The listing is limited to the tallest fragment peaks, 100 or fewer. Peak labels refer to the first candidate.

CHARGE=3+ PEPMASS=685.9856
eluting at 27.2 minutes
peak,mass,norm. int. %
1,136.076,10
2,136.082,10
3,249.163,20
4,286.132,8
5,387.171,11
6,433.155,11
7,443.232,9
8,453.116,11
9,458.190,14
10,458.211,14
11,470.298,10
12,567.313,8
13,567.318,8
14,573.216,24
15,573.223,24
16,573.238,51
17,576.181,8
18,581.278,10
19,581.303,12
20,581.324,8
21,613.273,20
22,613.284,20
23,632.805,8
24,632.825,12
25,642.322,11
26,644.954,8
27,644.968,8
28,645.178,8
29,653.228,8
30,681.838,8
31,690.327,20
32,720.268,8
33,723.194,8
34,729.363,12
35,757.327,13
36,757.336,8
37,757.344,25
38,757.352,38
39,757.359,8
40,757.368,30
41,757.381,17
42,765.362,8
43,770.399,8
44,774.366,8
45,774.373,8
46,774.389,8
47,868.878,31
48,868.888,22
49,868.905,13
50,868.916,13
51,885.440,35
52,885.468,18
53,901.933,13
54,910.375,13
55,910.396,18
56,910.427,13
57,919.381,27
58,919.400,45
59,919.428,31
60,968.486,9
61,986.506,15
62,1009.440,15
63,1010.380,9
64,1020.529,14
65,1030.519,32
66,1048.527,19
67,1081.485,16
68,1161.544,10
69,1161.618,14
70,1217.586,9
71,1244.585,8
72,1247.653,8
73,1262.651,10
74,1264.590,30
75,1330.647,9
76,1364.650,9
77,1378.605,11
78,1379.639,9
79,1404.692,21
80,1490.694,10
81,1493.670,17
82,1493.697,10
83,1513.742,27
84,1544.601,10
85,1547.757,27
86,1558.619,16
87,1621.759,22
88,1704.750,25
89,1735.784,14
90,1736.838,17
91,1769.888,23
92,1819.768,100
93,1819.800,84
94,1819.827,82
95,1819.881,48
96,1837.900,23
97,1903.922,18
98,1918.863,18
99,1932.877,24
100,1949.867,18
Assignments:
* 387.171 = b3 +DDR
* 458.190 = b4 +A
* 573.223 = b5 +D
* 757.344 = b7 +LA
* 885.440 = b8 +K
* 443.232 = b8++
* 1048.527 = b9 +Y
* 1161.618 = b10 +I
* 581.303 = b10++
* 1264.590 = b11 +C
* 632.805 = b11++
* 1379.639 = b12 +D
* 690.327 = b12++
* 1493.670 = b13 +N
* 1621.759 = b14 +Q
* 868.878 = b15++ +D
* 919.400 = b16++ +T
* 1030.519 = b9-H2O
* 1819.800 = b16-H2O
* 910.396 = b16-H2O++
* 1932.877 = b17-H2O
* 729.363 = a7
* 136.076 = immonium Y
Peptide candidates:
1. DDRADLAKYICDNQDTIS | firm
Chemical formula: C84H134N24O34S; Calculated monoisotopic mass: 2054.9215 Da; Precursor mass error: +6.5 ppm; Bond coverage: 13 of 17; Taxon: Bos taurus; Neutral mass: 2054.935 Da

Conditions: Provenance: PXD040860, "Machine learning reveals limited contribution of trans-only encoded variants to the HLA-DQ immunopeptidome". The analysed material came from Homo sapiens. The peptides were analyzed without enzymatic digestion. Acquired on TripleTOF 5600.